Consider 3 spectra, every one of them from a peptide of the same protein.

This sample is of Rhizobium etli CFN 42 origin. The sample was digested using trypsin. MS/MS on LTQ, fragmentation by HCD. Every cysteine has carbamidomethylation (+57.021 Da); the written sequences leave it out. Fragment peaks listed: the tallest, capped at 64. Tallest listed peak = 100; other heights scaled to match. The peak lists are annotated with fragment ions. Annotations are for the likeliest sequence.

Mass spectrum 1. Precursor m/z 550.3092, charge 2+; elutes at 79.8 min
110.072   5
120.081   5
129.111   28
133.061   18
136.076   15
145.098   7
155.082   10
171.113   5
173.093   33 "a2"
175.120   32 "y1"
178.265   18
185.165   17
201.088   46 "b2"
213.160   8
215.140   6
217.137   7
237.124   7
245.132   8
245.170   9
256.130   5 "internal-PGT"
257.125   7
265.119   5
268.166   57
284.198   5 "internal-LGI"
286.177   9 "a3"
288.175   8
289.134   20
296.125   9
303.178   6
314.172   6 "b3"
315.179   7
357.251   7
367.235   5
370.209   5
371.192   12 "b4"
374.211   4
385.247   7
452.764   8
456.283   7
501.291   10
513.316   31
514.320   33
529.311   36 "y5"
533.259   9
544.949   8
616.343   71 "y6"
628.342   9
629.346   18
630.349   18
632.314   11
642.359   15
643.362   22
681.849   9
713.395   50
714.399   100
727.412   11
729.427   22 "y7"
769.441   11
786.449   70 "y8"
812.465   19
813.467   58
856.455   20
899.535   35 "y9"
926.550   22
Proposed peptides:
* AELGISPGTVR	secure

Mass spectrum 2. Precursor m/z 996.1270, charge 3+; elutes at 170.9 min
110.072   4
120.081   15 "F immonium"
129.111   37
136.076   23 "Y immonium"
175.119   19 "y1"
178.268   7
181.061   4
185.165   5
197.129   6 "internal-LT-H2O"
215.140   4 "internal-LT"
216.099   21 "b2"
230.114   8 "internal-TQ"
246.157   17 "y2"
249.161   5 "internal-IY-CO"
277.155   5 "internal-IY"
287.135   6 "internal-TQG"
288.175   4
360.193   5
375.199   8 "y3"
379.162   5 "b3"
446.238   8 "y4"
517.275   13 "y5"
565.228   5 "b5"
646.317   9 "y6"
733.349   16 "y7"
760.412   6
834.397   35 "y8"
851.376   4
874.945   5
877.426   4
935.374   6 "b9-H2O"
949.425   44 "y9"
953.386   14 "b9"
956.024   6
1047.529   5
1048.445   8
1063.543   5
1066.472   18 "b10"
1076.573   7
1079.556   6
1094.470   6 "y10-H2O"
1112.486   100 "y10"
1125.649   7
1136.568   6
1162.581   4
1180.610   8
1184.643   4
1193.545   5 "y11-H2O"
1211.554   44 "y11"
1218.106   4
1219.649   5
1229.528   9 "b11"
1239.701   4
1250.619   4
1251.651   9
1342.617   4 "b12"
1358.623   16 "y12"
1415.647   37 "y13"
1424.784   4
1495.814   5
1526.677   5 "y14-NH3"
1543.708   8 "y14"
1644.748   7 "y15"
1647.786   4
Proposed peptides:
* SQYGETSEAIYLTQGFVYDTSEAAEAR	secure

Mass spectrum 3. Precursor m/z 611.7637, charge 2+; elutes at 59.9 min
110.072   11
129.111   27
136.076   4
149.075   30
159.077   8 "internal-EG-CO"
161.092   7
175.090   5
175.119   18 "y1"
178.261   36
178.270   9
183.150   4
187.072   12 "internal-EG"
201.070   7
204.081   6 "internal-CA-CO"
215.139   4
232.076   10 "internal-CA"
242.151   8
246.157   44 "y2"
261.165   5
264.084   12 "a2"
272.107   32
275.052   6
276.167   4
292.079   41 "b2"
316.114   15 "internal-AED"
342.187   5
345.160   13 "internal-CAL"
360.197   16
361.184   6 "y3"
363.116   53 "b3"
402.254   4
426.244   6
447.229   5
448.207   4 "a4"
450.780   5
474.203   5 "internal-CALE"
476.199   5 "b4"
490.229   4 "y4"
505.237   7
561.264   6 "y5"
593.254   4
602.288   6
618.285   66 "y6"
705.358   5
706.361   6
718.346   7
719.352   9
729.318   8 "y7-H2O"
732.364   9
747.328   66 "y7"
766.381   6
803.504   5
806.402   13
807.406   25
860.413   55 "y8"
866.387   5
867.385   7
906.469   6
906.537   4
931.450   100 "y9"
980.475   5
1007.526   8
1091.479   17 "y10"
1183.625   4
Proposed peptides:
* MCALEGAEDAR	secure

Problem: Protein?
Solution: O-succinylhomoserine sulfhydrylase (metZ, Q2KCU5).

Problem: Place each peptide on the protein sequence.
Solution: SQYGETSEAIYLTQGFVYDTSEAAEAR (19-45), MCALEGAEDAR (70-80), AELGISPGTVR (360-370).

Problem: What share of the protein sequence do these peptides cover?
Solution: In residues: 49 of 394, or 12%.